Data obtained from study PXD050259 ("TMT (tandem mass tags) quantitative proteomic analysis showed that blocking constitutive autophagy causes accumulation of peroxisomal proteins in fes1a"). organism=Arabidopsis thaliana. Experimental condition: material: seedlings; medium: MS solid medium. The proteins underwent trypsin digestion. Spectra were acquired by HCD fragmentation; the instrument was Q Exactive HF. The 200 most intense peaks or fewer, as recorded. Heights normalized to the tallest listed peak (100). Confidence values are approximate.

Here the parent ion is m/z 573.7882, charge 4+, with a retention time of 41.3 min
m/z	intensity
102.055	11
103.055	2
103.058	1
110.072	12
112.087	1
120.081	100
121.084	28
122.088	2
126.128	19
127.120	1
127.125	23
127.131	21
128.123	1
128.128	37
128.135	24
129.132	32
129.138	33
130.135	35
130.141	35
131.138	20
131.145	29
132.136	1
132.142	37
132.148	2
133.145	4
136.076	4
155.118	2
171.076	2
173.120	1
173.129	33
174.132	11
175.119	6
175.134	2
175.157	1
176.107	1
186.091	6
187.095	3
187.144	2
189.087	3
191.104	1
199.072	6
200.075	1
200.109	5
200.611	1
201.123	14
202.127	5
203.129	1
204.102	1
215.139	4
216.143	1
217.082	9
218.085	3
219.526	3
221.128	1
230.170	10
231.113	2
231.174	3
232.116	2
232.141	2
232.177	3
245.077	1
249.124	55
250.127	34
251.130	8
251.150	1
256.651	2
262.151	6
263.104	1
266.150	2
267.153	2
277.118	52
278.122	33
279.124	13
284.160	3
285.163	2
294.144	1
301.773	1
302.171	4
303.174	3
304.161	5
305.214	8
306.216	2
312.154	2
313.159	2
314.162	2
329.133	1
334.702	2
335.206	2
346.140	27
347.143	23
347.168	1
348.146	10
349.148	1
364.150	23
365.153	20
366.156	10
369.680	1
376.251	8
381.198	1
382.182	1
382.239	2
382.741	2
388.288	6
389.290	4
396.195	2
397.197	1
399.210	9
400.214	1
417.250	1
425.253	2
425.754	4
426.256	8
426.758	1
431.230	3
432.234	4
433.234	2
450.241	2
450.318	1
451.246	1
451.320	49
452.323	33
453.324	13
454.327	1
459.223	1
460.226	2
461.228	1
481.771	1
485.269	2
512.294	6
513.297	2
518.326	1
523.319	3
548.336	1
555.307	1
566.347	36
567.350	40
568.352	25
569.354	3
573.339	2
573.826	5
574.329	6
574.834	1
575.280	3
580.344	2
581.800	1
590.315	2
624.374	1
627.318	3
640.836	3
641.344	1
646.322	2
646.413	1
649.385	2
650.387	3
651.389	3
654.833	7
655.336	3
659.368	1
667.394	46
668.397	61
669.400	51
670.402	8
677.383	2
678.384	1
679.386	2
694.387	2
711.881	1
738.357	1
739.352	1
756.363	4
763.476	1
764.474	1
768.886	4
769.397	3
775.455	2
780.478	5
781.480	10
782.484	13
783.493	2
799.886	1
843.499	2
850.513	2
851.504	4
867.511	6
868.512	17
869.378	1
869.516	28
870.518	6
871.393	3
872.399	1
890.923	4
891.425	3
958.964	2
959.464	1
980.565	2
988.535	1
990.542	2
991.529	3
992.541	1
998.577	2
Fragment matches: F immonium at 120.081 | tag reporter at 128.128 | tag reporter at 132.142 | tag reporter at 130.135 | tag reporter at 130.141 | tag reporter at 129.138 | tag reporter at 129.132 | tag reporter at 131.145 | F immonium iso1 at 121.084 | tag reporter at 128.135 | tag reporter at 127.125 | tag reporter at 127.131 | tag reporter at 131.138 | tag reporter at 126.128 | H immonium at 110.072 | E immonium at 102.055 | y3 at 399.210 | b1 at 376.251 | cleaved tag at 305.214 | b9^2 at 654.833 | y2 at 262.151 | y4 at 512.294 | y1 at 175.119 | y3^2 at 200.109 | b11^2 at 768.886 | b13^2 at 890.923 | y6 at 756.363 | tag reporter at 133.145 | b9^2 iso1 at 655.336 | y5 at 627.318 | b13^2 iso1 at 891.425 | y7 at 871.393 | b2 at 523.319 | b3 at 580.344 | F immonium iso2 at 122.088 | cleaved tag iso1 at 306.216 | y5^2 at 314.162 | y4^2 at 256.651 | tag reporter at 132.148 | b4 at 694.387 | b8^2 at 590.315 | y4 iso1 at 513.297 | b9-NH3^2 at 646.322 | y3-NH3 at 382.182 | b8-NH3^2 at 581.800 | tag reporter at 128.123 | y6-H2O at 738.357 | y7 iso1 at 872.399 | R-NH3 immonium at 112.087 | tag reporter at 132.136 | y6-H2O^2 at 369.680 | tag reporter at 127.120 | y3-H2O^2 at 191.104 | y3-H2O at 381.198 | y3^2 iso1 at 200.611 | y13^2 at 799.886 | E immonium iso1 at 103.058 | y3 iso1 at 400.214
Proposed peptides: {"(tmtpro)-AFGNSNRQEIDEDLHSR": 0.99}
Elemental formula: C89[13C]7H151N29[15N]2O34
Calculated monoisotopic mass: 2291.1215 Da
Precursor mass error: +0.9 ppm
Share of listed intensity explained: 37%
Bonds covered: 13 of 16
Observed mass: 2291.124 Da
Order not fixed by the main ion series: S5-Q8